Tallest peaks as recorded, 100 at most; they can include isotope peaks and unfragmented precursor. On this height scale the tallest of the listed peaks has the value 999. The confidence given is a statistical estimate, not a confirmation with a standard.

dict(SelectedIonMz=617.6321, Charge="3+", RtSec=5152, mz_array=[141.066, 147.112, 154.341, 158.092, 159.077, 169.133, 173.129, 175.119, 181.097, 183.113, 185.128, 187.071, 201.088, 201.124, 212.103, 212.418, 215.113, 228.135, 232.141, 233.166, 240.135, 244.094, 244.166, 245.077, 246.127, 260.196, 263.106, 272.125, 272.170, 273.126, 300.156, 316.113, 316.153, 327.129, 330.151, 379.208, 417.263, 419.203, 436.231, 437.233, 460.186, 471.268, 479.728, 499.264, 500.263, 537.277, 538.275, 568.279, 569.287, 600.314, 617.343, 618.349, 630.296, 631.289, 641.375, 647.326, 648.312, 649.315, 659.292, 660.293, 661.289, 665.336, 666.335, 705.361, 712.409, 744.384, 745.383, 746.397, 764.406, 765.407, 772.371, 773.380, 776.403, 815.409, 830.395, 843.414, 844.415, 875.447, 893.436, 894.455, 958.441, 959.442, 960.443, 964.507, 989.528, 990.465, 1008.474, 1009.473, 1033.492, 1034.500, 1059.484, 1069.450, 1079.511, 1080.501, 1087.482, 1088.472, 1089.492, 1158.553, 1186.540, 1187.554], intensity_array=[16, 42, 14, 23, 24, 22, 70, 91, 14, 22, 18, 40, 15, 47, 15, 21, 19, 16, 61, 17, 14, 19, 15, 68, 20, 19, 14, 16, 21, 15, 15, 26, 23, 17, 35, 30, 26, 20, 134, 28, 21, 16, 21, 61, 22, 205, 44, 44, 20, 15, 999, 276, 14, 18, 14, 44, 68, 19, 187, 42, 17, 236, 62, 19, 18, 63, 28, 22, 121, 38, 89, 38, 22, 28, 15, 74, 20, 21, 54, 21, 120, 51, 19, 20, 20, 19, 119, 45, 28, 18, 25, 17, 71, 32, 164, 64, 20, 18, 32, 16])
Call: ERGGVC(cam)IADEVQTGFGR (very high)
Mods: carbamidomethylation on C6
Formula: C76H123N25O27S
Monoisotopic mass: 1849.8741 Da
Cleavages seen: 12 of 16
Observed mass: 1849.874 Da
Order not shown by the fragments: E1-V5
Fragment annotation: 141.07 is internal TG-H2O; 158.09 is y_1-NH3; 159.08 is internal TG; 175.12 is y_1; 185.13 is internal IA; 187.07 is internal AD; 215.11 is y_2-NH3; 228.14 is internal VQ; 232.14 is y_2; 245.08 is internal DE; 300.16 is internal IAD; 316.11 is internal ADE; 330.15 is b_6++; 379.21 is y_3; 419.20 is y_4-NH3; 436.23 is y_4; 437.23 is y_4 iso1; 460.19 is internal C(cam)IAD; 471.27 is a_5; 479.73 is b_9++; 499.26 is b_5; 500.26 is b_5 iso1; 537.28 is y_5; 538.28 is y_5 iso1; 647.33 is y_6-H2O; 648.31 is y_6-NH3; 649.32 is y_6-NH3 iso1; 659.29 is b_6; 660.29 is b_6 iso1; 665.34 is y_6; 666.34 is y_6 iso1; 744.38 is a_7; 745.38 is a_7 iso1; 746.40 is y_7-H2O; 764.41 is y_7; 765.41 is y_7 iso1; 772.37 is b_7; 773.38 is b_7 iso1; 843.41 is b_8; 844.42 is b_8 iso1; 958.44 is b_9; 959.44 is b_9 iso1; 960.44 is b_9 iso2; 990.47 is y_9-H2O; 1008.47 is y_9; 1009.47 is y_9 iso1; 1059.48 is a_10; 1079.51 is y_10; 1087.48 is b_10; 1158.55 is a_11; 1186.54 is b_11

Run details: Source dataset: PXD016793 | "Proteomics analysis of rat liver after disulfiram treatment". The sample was sourced from Rattus norvegicus. Sample conditions: strain: Sprague-Dawley; material: liver; treatment: none (standard diet alone); dose: 0 mg/kg body weight; medium: standard diet; time: 12 weeks. The peptides come from proteins digested with trypsin. Run on Q Exactive, fragmented with HCD.